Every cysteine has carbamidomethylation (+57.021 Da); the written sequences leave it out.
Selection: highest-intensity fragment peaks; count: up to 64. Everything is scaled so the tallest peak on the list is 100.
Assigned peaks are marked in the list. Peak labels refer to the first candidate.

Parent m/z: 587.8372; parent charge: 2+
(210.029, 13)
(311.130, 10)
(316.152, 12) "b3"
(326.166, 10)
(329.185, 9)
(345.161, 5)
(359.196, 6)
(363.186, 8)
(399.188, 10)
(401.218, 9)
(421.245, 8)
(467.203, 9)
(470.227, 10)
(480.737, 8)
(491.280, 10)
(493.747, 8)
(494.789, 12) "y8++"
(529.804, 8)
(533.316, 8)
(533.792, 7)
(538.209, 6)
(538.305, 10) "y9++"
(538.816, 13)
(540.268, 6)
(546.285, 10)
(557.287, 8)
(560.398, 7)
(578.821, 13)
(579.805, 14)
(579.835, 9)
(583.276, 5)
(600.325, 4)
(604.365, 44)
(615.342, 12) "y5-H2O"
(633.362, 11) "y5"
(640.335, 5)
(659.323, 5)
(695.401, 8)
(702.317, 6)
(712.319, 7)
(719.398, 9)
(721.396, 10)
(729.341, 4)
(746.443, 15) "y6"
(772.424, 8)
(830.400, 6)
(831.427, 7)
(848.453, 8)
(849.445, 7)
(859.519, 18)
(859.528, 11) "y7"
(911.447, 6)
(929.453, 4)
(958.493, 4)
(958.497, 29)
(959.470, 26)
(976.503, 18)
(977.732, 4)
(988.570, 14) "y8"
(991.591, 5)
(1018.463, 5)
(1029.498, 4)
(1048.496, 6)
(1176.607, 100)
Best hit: VSELLTEKQK
Match confidence: very strong
Chemical formula: C51H91N13O18; Calculated monoisotopic mass: 1173.6605 Da; Precursor error: -0.6 ppm; Share of listed intensity explained: 14%; Bonds covered: 5 of 9; Neutral mass: 1173.660 Da
Apparently also in the isolation window: SLQEDIKDTK/2 at m/z 588.81, with b3 = 329.185, y3 = 363.186, y5 = 604.365, y6 = 719.398, y8 = 976.503

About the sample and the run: In terms of species, the sample is from Flavobacterium johnsoniae. Sample details: medium: CYE medium. Enzyme used for proteolysis: trypsin. The measurements were made on timsTOF Pro.